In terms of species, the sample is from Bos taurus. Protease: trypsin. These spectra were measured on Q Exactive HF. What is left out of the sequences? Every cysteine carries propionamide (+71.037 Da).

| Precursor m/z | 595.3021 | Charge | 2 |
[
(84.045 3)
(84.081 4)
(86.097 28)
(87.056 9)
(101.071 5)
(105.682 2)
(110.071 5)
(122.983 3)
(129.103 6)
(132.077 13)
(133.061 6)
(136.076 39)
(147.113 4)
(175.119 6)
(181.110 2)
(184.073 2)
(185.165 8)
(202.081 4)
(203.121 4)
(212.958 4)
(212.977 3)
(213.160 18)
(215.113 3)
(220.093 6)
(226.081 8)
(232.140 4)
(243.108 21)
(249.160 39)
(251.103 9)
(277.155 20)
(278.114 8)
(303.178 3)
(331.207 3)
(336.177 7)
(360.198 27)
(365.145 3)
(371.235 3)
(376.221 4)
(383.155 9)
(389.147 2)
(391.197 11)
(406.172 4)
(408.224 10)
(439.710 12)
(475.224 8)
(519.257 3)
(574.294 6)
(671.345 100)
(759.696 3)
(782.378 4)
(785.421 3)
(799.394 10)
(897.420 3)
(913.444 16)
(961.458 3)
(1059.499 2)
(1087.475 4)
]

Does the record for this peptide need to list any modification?
Nope.

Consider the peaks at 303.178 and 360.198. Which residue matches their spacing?
The distance between the peaks is 57.020, which fits the residue mass of glycine (G), 57.021.

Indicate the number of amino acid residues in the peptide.
Peptide length = 11 residues.

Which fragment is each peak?
84.045 (Imm-Q-NH3); 86.097 (Imm-L/I); 87.056 (Imm-N); 101.071 (Imm-Q); 136.076 (Imm-Y); 175.119 (y1); 215.113 (y2-NH3); 232.140 (y2); 243.108 (int NQ); 249.160 (a2); 277.155 (b2); 278.114 (int YN); 303.178 (y3); 336.177 (y7²⁺); 360.198 (y4); 391.197 (b3); 406.172 (int YNQ); 475.224 (y5); 519.257 (b4); 574.294 (y6); 671.345 (y7); 782.378 (y8-NH3); 913.444 (y9)

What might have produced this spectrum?
LYNQPVDGAGR (secure)

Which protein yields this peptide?
Solute carrier family 25 member 34 (SLC25A34, Q3SZK0), residues 234 to 244.

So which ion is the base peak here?
The m/z 671.345 peak is y7, meaning the last 7 residues (PVDGAGR), charge 1+.